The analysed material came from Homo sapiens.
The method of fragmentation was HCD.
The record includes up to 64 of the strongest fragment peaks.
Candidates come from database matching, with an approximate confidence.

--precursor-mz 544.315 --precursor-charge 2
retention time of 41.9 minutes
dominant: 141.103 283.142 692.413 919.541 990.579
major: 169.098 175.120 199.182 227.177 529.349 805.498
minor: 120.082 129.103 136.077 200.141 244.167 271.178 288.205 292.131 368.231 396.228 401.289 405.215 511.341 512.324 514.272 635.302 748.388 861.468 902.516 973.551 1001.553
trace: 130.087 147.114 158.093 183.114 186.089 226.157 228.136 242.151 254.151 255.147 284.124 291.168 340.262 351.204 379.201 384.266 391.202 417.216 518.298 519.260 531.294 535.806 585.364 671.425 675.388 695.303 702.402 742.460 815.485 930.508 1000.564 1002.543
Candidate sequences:
- PANLYQIIR - 90%
Mods: none; Calculated monoisotopic mass: 1086.6186 Da; Explained intensity: 83%; Cleavages seen: 8 of 8; Source protein: Calpain-8 (CAPN8, A6NHC0); Measured neutral mass: 1086.615 Da
Interpreted peaks:
* 136.077 = imm(Y)
* 141.103 = a2
* 158.093 = y1-NH3
* 169.098 = b2
* 175.120 = y1
* 186.089 = int. AN
* 199.182 = int. II-CO
* 200.141 = int. NL-CO
* 227.177 = int. II
* 228.136 = int. NL
* 242.151 = int. QI
* 255.147 = a3
* 271.178 = y2-NH3
* 283.142 = b3
* 288.205 = y2
* 292.131 = int. YQ
* 368.231 = a4
* 379.201 = b4-NH3
* 384.266 = y3-NH3
* 391.202 = int. NLY
* 396.228 = b4
* 401.289 = y3
* 405.215 = int. LYQ
* 511.341 = y4-H2O
* 512.324 = y4-NH3
* 518.298 = int. LYQI
* 519.260 = int. NLYQ
* 529.349 = y4
* 535.806 = precursor-NH3²⁺
* 675.388 = y5-NH3
* 692.413 = y5
* 805.498 = y6
* 902.516 = y7-NH3
* 919.541 = y7
* 973.551 = y8-NH3
* 990.579 = y8